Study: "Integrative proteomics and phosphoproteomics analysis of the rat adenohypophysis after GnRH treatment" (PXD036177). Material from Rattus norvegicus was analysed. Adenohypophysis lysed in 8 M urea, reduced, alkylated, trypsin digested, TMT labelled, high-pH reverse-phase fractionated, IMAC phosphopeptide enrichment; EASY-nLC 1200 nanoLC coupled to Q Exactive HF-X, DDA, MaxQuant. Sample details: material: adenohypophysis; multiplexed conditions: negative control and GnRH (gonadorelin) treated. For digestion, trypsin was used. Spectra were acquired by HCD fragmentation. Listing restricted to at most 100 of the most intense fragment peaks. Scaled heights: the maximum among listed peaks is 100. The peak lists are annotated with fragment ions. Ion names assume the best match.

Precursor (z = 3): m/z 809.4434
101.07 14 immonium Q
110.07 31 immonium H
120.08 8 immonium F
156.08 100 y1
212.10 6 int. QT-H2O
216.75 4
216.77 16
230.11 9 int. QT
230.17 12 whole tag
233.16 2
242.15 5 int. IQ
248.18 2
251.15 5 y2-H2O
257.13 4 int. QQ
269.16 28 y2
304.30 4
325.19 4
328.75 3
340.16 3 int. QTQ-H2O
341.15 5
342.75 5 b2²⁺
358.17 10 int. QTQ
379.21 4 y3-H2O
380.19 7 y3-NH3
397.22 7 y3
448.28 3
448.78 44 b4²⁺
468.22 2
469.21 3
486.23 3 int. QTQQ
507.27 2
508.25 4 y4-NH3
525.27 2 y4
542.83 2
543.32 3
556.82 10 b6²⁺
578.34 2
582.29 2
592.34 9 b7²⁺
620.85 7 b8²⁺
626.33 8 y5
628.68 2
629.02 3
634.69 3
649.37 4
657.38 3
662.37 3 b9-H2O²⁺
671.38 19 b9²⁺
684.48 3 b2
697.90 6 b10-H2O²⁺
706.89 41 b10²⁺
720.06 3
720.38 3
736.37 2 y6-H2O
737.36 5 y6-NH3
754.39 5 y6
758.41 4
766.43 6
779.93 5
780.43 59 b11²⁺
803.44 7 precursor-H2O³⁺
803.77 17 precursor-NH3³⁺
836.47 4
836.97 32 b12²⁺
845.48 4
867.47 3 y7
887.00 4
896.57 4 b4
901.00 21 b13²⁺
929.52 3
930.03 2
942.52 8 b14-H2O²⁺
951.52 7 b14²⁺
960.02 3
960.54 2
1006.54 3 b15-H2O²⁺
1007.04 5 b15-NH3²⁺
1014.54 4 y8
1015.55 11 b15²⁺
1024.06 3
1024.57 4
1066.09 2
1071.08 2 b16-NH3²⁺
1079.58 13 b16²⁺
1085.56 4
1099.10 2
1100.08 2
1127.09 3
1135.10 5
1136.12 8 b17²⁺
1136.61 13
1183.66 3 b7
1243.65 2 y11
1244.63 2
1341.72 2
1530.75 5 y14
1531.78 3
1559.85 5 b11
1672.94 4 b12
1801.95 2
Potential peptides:
  (tmt)-PK(tmt)PDSEAGTAFIQTQQLH, probability 99%
Modifications: a TMT 6/10/11-plex tag on the N-terminus and a TMT 6/10/11-plex tag on K2
Explained intensity: 80%
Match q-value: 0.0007
Precursor neutral mass: 2425.308 Da